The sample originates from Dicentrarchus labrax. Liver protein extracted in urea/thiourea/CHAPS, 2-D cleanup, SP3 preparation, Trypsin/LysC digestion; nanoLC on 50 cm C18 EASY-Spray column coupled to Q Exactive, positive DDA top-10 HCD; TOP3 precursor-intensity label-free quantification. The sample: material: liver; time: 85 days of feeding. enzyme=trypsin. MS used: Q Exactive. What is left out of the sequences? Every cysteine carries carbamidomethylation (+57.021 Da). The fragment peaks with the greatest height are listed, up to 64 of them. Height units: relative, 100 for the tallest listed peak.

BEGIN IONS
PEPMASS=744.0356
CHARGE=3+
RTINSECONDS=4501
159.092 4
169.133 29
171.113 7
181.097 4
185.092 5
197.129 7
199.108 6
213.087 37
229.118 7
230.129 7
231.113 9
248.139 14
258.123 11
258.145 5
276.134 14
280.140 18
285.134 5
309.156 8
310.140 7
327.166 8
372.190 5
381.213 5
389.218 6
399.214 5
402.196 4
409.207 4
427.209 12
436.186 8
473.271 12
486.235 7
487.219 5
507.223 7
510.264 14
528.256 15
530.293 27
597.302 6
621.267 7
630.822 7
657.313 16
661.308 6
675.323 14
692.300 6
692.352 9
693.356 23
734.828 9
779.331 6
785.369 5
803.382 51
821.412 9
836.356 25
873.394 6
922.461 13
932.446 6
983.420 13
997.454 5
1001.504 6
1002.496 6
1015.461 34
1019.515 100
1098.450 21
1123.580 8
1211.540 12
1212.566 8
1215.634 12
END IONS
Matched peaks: 473.271 [y4] | 530.293 [y5] | 693.356 [y6] | 821.412 [y7] | 922.461 [y8] | 1019.515 [y9] | 510.264 [y9^2+] | 1215.634 [y11] | 280.140 [b3] | 427.209 [b4] | 528.256 [b5] | 675.323 [b6] | 803.382 [b7] | 402.196 [b7^2+] | 1015.461 [b9] | 258.145 [y2-NH3] | 1001.504 [y9-H2O] | 1002.496 [y9-NH3] | 657.313 [b6-H2O] | 785.369 [b7-H2O] | 997.454 [b9-H2O] | 399.214 [a4] | 169.133 [int PV-CO] | 171.113 [int PT-CO] | 181.097 [int PT-H2O] | 185.092 [int PD-CO] | 197.129 [int PV] | 199.108 [int PT] | 213.087 [int PD] | 248.139 [int FQ-CO] | 276.134 [int FQ] | 285.134 [int HF] | 309.156 [int PTQ-H2O] | 310.140 [int PDP] | 327.166 [int PTQ] | 409.207 [int PDPV]
Possible sequences:
1. AAHFTFQPDPVPTQYGPTQK, secure
PTMs: none; Cleavages seen: 12 of 19; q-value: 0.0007; Source protein: 2-oxoisovalerate dehydrogenase subunit beta, mitochondrial (bckdhb, A0A8C4E114); Protein's organism: Dicentrarchus labrax; Measured neutral mass: 2229.085 Da; Termini: one end was not made by the enzyme; Residues the ladder does not order: A1-H3, P8-D9, P10-V11, P17-K20